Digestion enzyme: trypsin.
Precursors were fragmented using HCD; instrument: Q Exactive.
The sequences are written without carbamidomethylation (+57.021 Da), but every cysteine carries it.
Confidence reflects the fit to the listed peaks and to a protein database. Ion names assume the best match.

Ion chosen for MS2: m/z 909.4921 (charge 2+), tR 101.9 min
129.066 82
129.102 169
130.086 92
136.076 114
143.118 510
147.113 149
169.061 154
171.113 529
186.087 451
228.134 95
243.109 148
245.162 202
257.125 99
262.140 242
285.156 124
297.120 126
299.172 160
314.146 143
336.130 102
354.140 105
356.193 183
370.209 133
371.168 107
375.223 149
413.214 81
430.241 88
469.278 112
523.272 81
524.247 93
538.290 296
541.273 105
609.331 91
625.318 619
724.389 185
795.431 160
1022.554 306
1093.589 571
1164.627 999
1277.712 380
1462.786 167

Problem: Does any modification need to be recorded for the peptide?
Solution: No modifications to list.

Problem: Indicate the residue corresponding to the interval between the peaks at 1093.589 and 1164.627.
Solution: The gap is 71.038, which matches alanine (A), residue mass 71.037.

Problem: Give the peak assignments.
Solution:
- 147.113: y1
- 262.140: y2
- 375.223: y3
- 538.290: y4
- 625.318: y5
- 724.389: y6
- 795.431: y7
- 1022.554: y9
- 1093.589: y10
- 1164.627: y11
- 1277.712: y12
- 1462.786: y14
- 171.113: b2
- 228.134: b3
- 356.193: b4
- 413.214: b5
- 541.273: b6
- 129.102: y1-H2O
- 130.086: y1-NH3
- 524.247: b6-NH3
- 143.118: a2
- 186.087: internal GQ
- 243.109: internal GQG
- 285.156: internal VGQ
- 299.172: internal GQI
- 314.146: internal QGQ
- 370.209: internal GQIA
- 371.168: internal GQGQ
- 136.076: imm(Y)

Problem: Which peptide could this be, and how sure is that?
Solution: AVGQGQIAALNAVSYLDK - 0.99

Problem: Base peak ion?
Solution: The peak at m/z 1164.627 is y11: the last 11 residues (AALNAVSYLDK), charge 1+.

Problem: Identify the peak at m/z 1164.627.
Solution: Assignment for m/z 1164.627: y11, i.e. the last 11 residues (AALNAVSYLDK), charge 1+.

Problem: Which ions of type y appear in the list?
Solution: y1, y2, y3, y4, y5, y6, y7, y9, y10, y11, y12 and y14.

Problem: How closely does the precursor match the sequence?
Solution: Against the calculated m/z of 909.4914, the error is +0.7 ppm.